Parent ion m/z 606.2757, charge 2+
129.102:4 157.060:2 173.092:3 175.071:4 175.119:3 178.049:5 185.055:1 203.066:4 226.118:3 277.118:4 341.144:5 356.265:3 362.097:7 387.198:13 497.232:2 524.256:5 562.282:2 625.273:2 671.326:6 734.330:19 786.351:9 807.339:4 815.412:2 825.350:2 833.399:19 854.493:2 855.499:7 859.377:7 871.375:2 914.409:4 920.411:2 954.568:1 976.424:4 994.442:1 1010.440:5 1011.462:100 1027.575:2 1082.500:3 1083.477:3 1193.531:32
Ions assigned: 173.09 (a2) | 175.12 (y1) | 226.12 (PQ internal) | 341.14 (PQD internal) | 387.20 (y3) | 497.23 (y8-H2O 2+) | 524.26 (y4) | 625.27 (PQDFH internal) | 671.33 (y5) | 786.35 (y6) | 807.34 (b7-H2O) | 825.35 (b7) | 914.41 (y7) | 994.44 (y8-NH3) | 1011.46 (y8) | 1082.50 (y9)
Sequence: EAPQDFHPDR
Chance of being right: 99%
Modified residues: none
Molecular formula: C52H74N16O18
Share of listed intensity explained: 54%
Backbone bonds with an ion: 8 of 9
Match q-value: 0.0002
Species: Mus musculus
Neutral mass: 1210.537 Da

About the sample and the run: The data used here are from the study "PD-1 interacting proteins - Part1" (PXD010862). Sample species: Mus musculus. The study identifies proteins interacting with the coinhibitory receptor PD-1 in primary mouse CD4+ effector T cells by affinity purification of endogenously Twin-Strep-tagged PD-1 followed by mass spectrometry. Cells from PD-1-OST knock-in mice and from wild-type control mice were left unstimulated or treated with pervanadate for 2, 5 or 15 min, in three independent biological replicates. Sample details: material: CD4+ effector T cells; extract: Strep-Tactin affinity purification of PD-1 complexes. Digestion: trypsin. The instrument in this experiment was Orbitrap Fusion Lumos. Charge deconvolution was applied to those fragments whose charge was readable.